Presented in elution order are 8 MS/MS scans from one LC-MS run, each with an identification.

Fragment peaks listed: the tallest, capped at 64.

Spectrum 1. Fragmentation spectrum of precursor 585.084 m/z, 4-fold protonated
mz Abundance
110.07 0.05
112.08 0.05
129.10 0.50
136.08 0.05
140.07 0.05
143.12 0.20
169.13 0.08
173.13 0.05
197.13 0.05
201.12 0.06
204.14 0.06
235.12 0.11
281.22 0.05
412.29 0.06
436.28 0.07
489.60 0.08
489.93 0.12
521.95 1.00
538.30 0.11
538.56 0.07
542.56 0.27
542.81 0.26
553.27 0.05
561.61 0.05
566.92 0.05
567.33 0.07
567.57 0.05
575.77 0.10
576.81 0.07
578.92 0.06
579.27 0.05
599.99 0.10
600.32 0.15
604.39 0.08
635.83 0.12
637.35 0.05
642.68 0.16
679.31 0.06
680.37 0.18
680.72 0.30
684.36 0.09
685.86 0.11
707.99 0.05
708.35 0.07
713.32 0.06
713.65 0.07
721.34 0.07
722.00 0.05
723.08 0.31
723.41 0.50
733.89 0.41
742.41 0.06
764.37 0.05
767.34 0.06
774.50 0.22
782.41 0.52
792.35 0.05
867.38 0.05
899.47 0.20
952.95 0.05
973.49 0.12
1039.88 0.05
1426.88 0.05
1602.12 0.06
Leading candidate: AVKIKPHPPVAPRPSSGSTAPSR
Confidence: probable, 90%
Theoretical neutral mass: 2336.3077 Da
Cleavages seen: 9 of 22
Matched peaks: 521.95 -> y16^3+, 782.41 -> y16^2+, 723.41 -> y21^3+ 13C, 733.89 -> y15^2+, 723.08 -> y21^3+, 542.56 -> y21^4+, 542.81 -> y21^4+ 13C, 774.50 -> b7, 143.12 -> a2, 899.47 -> y18^2+, 680.37 -> y20^3+, 642.68 -> y19^3+, 600.32 -> y12^2+, 489.93 -> y15^3+ 13C, 635.83 -> y13^2+, 235.12 -> int. PH, 599.99 -> y18^3+, 489.60 -> y15^3+, 169.13 -> int. PV-28, 567.33 -> y22^4+, 436.28 -> b8^2+, 412.29 -> b4, 110.07 -> H immonium, 567.57 -> y22^4+ 13C, 197.13 -> int. PV

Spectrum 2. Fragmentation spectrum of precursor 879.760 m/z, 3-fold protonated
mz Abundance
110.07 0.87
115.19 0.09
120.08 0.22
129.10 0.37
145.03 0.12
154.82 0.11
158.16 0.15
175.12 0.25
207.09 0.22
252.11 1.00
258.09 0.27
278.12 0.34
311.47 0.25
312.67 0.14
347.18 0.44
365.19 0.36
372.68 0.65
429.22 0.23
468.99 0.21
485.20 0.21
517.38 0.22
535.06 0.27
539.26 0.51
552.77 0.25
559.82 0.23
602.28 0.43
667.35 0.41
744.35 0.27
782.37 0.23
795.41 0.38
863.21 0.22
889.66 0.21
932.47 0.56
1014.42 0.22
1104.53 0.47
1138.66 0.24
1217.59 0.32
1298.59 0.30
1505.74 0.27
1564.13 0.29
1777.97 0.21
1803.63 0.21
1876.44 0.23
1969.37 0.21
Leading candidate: HNIHGNALFQSSNLGDHQKSYNR
Confidence: secure, 99%
Theoretical neutral mass: 2636.2592 Da
Cleavages seen: 12 of 22
Matched peaks: 252.11 -> b2, 110.07 -> H immonium, 372.68 -> b7^2+, 932.47 -> y7, 539.26 -> y4, 1104.53 -> y9, 347.18 -> b3-18, 667.35 -> y5, 795.41 -> y6, 365.19 -> b3, 1217.59 -> y10, 744.35 -> b7, 1505.74 -> y13, 175.12 -> y1, 552.77 -> y9^2+, 429.22 -> b8^2+, 120.08 -> F immonium

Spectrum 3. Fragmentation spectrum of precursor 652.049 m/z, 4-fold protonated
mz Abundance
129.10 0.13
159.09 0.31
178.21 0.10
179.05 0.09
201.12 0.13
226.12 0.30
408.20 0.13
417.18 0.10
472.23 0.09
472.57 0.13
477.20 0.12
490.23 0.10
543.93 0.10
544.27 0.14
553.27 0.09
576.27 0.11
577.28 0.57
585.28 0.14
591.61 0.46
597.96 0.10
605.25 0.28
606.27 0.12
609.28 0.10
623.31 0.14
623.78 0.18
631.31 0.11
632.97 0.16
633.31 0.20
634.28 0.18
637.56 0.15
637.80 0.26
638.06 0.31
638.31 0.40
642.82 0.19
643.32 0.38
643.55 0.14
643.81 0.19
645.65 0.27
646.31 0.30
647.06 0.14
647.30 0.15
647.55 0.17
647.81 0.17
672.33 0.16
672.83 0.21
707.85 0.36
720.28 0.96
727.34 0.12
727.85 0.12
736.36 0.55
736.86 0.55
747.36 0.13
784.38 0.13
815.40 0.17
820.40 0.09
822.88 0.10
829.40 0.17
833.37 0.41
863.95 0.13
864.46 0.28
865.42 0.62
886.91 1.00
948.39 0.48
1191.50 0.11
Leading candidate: PMLHHGEKGVQEAGWDLDDNNDK
Confidence: probable, 90%
Theoretical neutral mass: 2604.1663 Da
Cleavages seen: 8 of 22
Matched peaks: 886.91 -> b16^2+, 720.28 -> y6, 736.86 -> b14^2+ 13C, 736.36 -> b14^2+, 948.39 -> y8, 591.61 -> b16^3+, 833.37 -> y7, 707.85 -> b13^2+, 159.09 -> W immonium, 605.25 -> y5, 672.83 -> b12^2+ 13C, 647.81 -> p-18^4+ 13C, 647.55 -> p-18^4+, 829.40 -> b15^2+, 672.33 -> b12^2+, 129.10 -> y1-18, 727.34 -> b14-18^2+, 727.85 -> b14-17^2+, 1191.50 -> y10, 490.23 -> y4, 417.18 -> y7^2+, 820.40 -> b15-18^2+, 553.27 -> b15^3+, 472.23 -> b13^3+

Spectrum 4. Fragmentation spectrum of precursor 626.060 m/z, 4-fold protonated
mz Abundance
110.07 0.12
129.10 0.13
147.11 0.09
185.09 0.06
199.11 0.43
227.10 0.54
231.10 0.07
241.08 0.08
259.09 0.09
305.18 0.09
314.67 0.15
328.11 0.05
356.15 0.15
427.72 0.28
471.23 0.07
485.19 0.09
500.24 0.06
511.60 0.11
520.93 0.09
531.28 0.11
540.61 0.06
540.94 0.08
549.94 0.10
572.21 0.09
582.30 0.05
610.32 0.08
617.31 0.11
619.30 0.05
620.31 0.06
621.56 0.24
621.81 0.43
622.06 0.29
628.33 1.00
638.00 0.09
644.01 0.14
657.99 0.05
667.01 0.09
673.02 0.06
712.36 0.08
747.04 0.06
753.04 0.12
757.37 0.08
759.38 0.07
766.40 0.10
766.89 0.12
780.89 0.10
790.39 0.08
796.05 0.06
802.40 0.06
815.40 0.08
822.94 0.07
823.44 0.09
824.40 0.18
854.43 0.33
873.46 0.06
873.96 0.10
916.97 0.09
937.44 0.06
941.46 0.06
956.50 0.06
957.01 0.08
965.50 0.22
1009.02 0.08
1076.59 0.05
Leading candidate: PEEESPSTLLRPSHSPEPPEGTK
Confidence: secure, 99%
Theoretical neutral mass: 2500.2082 Da
Cleavages seen: 17 of 22
Matched peaks: 628.33 -> y6, 227.10 -> b2, 199.11 -> a2, 621.81 -> p-17^4+, 854.43 -> y8, 622.06 -> p-17^4+ 13C, 427.72 -> y8^2+, 621.56 -> p-18^4+, 965.50 -> y18^2+, 824.40 -> b15^2+, 356.15 -> b3, 314.67 -> y6^2+, 644.01 -> y18^3+, 129.10 -> y1-18, 766.89 -> y14^2+ 13C, 110.07 -> H immonium, 531.28 -> y5, 873.96 -> y16^2+ 13C, 780.89 -> b14^2+, 766.40 -> y14^2+, 549.94 -> b15^3+, 572.21 -> b5, 520.93 -> b14^3+, 305.18 -> y3, 485.19 -> b4, 259.09 -> int. EE, 147.11 -> y1, 916.97 -> y17^2+, 823.44 -> y15^2+ 13C, 1009.02 -> y19^2+, 757.37 -> y7, 957.01 -> y18-18^2+ 13C, 241.08 -> int. EE-18, 712.36 -> b13^2+, 610.32 -> y6-18, 815.40 -> b15-18^2+, 471.23 -> y9^2+, 231.10 -> int. EE-28, 822.94 -> y15^2+, 185.09 -> int. SP, 956.50 -> y18-18^2+, 941.46 -> y9, 673.02 -> y19^3+, 937.44 -> b17^2+, 873.46 -> y16^2+, 620.31 -> b11^2+

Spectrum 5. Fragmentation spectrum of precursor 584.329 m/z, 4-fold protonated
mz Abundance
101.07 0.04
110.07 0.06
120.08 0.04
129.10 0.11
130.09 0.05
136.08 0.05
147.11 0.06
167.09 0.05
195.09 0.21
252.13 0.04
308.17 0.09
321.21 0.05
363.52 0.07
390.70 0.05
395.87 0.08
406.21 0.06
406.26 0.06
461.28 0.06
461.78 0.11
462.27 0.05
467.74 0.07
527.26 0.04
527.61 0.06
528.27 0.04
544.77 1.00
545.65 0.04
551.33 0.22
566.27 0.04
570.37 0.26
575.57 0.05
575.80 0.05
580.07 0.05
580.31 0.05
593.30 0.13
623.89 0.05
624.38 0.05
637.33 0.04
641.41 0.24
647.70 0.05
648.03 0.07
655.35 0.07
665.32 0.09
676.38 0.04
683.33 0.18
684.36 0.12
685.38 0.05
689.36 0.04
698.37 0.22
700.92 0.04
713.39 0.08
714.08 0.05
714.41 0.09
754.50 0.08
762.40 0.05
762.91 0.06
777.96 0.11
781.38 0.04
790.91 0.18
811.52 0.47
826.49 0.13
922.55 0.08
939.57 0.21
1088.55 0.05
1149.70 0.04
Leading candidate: GHLHTHPPGPGPPLQGLAPRGLK
Confidence: secure, 99%
Theoretical neutral mass: 2333.2869 Da
Cleavages seen: 13 of 22
Matched peaks: 544.77 -> b11^2+, 811.52 -> y8, 570.37 -> y5, 641.41 -> y6, 698.37 -> b14^2+, 551.33 -> y17^3+, 195.09 -> b2, 939.57 -> y9, 790.91 -> b16^2+, 683.33 -> b6, 826.49 -> y17^2+, 593.30 -> b12^2+, 777.96 -> y16^2+, 129.10 -> y1-18, 461.78 -> y9-17^2+, 308.17 -> b3, 714.41 -> y21^3+ 13C, 665.32 -> b6-18, 754.50 -> y7, 922.55 -> y9-17, 395.87 -> b12^3+, 655.35 -> a6, 363.52 -> b11^3+, 467.74 -> b9^2+, 110.07 -> H immonium, 527.61 -> b16^3+, 147.11 -> y1, 406.26 -> y8^2+, 762.91 -> b15^2+ 13C, 406.21 -> int. PPGPG, 167.09 -> a2, 624.38 -> y6-17, 462.27 -> int. PGPPL, 623.89 -> y12^2+, 390.70 -> b7^2+, 714.08 -> y21^3+, 580.07 -> p-17^4+, 1088.55 -> b11, 130.09 -> y1-17, 321.21 -> y6^2+, 762.40 -> b15^2+, 252.13 -> int. PPG, 700.92 -> y14^2+, 528.27 -> b5-18, 676.38 -> y20^3+, 101.07 -> Q immonium, 1149.70 -> y11, 689.36 -> b14-18^2+

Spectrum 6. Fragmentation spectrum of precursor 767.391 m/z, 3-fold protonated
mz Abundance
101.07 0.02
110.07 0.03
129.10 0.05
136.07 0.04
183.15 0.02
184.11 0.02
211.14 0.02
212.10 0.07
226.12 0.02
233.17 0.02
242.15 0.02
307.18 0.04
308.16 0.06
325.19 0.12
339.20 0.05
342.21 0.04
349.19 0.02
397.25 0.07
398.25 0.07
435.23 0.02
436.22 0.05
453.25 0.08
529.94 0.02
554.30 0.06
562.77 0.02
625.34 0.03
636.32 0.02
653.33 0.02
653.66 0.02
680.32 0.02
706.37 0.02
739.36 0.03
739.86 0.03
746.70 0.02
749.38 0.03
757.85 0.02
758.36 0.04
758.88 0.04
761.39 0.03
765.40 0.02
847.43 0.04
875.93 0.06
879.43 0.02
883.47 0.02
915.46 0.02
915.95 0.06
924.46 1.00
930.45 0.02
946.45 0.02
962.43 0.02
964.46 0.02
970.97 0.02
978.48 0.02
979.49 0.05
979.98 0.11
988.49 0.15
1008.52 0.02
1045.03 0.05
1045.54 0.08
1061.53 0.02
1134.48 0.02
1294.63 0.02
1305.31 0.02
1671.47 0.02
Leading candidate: NPLQPGPGERELGAC[+57.0215]VAPGAGPR
Confidence: probable, 90%
Theoretical neutral mass: 2299.1491 Da
Cleavages seen: 8 of 22
Matched peaks: 924.46 -> y19^2+, 988.49 -> y20^2+, 325.19 -> b3, 979.98 -> y20-17^2+, 453.25 -> b4, 1045.54 -> y21^2+ 13C, 212.10 -> b2, 875.93 -> y18^2+, 308.16 -> b3-17, 915.95 -> y19-17^2+, 554.30 -> y6, 436.22 -> b4-17, 339.20 -> int. PLQ, 1045.03 -> y21^2+, 979.49 -> y20-18^2+, 307.18 -> b3-18, 847.43 -> y17^2+, 761.39 -> b8, 625.34 -> y7, 184.11 -> a2, 915.46 -> y19-18^2+, 242.15 -> int. LQ, 211.14 -> int. PL, 636.32 -> b12-17^2+, 435.23 -> b4-18, 183.15 -> int. PL-28, 101.07 -> Q immonium, 226.12 -> int. QP

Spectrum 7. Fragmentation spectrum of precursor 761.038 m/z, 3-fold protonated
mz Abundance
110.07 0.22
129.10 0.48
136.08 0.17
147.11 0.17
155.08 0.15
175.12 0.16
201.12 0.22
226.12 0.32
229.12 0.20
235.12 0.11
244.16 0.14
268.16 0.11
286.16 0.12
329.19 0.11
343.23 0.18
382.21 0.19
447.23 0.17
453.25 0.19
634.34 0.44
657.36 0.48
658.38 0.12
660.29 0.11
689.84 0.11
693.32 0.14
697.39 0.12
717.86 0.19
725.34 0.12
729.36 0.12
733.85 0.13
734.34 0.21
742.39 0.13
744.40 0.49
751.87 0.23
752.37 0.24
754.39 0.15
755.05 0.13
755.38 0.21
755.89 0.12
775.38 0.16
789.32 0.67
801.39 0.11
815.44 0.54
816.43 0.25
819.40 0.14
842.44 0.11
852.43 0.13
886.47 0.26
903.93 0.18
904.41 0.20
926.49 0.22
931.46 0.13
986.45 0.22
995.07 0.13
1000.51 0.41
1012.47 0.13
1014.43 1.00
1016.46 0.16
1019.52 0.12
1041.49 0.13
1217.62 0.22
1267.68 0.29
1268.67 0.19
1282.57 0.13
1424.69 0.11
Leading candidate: DAERMGEPQPGLNAASPLGGGTR
Confidence: probable, 90%
Theoretical neutral mass: 2280.0917 Da
Cleavages seen: 10 of 22
Matched peaks: 1014.43 -> b9, 789.32 -> b7, 815.44 -> y9, 744.40 -> y8, 657.36 -> y7, 634.34 -> y14^2+, 1000.51 -> y11, 1267.68 -> y14, 886.47 -> y10, 734.34 -> b14^2+ 13C, 382.21 -> int. PGLN, 453.25 -> int. PGLNA, 447.23 -> y5, 175.12 -> y1, 733.85 -> b14^2+, 329.19 -> y7^2+, 660.29 -> b6

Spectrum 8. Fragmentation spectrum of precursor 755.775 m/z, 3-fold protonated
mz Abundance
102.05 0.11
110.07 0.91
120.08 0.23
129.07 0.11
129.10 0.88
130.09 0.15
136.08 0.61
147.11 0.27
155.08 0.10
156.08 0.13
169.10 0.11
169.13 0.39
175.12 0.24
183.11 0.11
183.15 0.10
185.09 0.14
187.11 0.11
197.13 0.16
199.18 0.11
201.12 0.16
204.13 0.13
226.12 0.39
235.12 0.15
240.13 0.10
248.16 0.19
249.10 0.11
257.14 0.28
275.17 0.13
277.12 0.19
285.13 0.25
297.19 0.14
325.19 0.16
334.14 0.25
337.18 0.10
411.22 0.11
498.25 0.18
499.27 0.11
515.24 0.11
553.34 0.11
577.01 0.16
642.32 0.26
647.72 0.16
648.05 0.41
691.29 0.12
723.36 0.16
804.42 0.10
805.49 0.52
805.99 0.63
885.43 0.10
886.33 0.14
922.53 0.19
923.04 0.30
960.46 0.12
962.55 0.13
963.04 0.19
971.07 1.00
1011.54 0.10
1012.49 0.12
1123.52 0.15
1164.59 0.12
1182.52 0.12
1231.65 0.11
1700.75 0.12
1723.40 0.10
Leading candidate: AGPVPPHPGLAVRAAALHPAPLR
Confidence: probable, 90%
Theoretical neutral mass: 2264.3018 Da
Cleavages seen: 7 of 22
Matched peaks: 971.07 -> y19^2+, 110.07 -> H immonium, 805.99 -> y16^2+ 13C, 805.49 -> y16^2+, 226.12 -> b3, 923.04 -> y18^2+ 13C, 175.12 -> y1, 922.53 -> y18^2+, 325.19 -> b4, 297.19 -> a4, 962.55 -> y19-17^2+, 129.07 -> b2, 553.34 -> y5

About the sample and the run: Conditions of this sample: run type: standard. Peptides were fragmented with HCD. Origin: chemical peptide synthesis.